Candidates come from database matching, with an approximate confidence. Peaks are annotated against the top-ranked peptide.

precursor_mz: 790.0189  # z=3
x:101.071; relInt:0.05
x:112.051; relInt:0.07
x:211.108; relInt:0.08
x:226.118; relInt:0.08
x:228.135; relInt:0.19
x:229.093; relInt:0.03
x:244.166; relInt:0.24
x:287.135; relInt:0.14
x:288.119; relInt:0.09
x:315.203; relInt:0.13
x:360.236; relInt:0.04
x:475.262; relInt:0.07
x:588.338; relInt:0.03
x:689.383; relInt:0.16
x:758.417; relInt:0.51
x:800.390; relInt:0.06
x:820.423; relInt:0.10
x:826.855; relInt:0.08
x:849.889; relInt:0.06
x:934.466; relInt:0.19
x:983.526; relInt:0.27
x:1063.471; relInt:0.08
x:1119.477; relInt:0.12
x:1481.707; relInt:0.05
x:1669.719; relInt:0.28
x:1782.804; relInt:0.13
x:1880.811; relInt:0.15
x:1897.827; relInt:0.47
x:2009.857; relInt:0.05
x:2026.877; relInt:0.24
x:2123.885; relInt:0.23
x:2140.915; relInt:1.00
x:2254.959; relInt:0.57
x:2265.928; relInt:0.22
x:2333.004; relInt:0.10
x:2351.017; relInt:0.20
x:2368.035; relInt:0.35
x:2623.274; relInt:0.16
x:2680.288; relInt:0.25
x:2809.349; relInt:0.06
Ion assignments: {"y2 +PK": 244.17, "y3 +A": 315.20, "y6 +SSV": 588.34, "y7 +T": 689.38, "y8 +M": 820.42, "y9 +N": 934.47, "y15": 1669.72, "y16 +L": 1782.80, "y17 +D": 1897.83, "y18 +E": 2026.88, "y19 +N": 2140.92, "y20 +N": 2254.96, "b2 +IN": 228.14, "y15-NH3 2+": 826.86, "y17-NH3": 1880.81, "y18-NH3": 2009.86, "y19-NH3": 2123.89, "y20-NH3 2+": 1119.48, "b2-NH3": 211.11, "precursor": 2368.04, "internal NN": 229.09, "Q immonium": 101.07}
Top candidate: INNEDLNNNNQENMTSSVAPK plus a sodium ion in place of a proton (+21.982 Da), site not determined (high, 90%)
Observed mass: 2367.035 Da

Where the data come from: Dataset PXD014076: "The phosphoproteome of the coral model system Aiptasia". Species of origin: Exaiptasia diaphana. Phosphoproteomics of the sea anemone Aiptasia comparing aposymbiotic (symbiont-free) and symbiotic anemones. Experimental condition: material: whole anemones; extract: TiO2 phosphopeptide enrichment after high pH fractionation. The peptides result from digestion with trypsin. The software merged each recognised isotope cluster into one peak at charge 1.